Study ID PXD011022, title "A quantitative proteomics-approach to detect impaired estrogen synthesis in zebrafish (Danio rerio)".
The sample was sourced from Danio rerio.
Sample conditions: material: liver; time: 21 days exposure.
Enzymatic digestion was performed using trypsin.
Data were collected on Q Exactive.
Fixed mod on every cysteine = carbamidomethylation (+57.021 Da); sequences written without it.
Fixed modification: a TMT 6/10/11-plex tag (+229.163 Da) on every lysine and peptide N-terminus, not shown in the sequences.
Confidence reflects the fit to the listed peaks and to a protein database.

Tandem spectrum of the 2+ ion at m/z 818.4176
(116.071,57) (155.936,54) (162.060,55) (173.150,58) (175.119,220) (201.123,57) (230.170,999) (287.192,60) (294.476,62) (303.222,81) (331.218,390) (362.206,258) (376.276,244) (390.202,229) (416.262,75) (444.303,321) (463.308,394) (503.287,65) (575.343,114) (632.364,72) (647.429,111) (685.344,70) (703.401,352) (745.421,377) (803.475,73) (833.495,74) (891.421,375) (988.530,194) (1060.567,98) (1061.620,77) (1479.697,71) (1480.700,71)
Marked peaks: 175.119 (y1), 416.262 (y3), 745.421 (y6), 1060.567 (y9), 390.202 (b1), 891.421 (b5), 362.206 (a1), 230.170 (tag ion)
Interpretation: CWSLDISELQR
Match probability: 99%
Lower-ranked matches: none
Modified residues: only the fixed ones; Molecular formula: C68[13C]4H115N18[15N]O22S; Calculated mass: 1634.8289 Da; Error: -5.1 ppm; Share of listed intensity explained: 45%; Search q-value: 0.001; Observed mass: 1634.821 Da
Likely interfering peptide: TIMGAVGEAISK (2+), giving 376.276 (y1), 444.303 (b2), 463.308 (y2), 575.343 (b3), 632.364 (b4), 647.429 (y4), 703.401 (b5), 833.495 (y6), 988.530 (b8)